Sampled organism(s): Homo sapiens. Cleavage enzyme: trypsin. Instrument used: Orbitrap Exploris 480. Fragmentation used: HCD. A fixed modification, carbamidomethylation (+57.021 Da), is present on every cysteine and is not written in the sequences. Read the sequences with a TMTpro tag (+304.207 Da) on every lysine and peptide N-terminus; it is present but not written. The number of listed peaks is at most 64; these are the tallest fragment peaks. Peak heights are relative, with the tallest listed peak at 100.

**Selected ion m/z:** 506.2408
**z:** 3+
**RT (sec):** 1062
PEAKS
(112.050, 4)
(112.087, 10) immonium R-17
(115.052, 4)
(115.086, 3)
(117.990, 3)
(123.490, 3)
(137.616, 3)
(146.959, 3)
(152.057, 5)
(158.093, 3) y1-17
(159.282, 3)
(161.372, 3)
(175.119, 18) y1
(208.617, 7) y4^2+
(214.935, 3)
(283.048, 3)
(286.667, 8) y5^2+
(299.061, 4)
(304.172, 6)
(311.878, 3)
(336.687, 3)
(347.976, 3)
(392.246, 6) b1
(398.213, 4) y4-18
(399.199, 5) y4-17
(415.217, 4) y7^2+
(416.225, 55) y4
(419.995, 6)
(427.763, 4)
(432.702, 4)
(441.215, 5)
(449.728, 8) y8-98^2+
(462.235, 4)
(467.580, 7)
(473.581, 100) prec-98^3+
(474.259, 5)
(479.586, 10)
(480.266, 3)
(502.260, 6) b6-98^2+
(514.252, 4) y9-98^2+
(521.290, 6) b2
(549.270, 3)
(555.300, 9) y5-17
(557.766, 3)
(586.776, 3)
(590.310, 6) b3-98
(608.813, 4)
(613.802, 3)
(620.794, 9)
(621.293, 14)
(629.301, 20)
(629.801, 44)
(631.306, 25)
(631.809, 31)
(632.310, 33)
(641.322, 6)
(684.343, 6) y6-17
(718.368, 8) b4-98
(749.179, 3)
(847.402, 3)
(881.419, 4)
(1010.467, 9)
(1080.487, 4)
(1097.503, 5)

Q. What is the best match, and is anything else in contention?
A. SES[Phospho]QERPGSR
Reliability: 99%

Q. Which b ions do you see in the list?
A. b1 and b2.

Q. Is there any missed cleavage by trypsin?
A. No.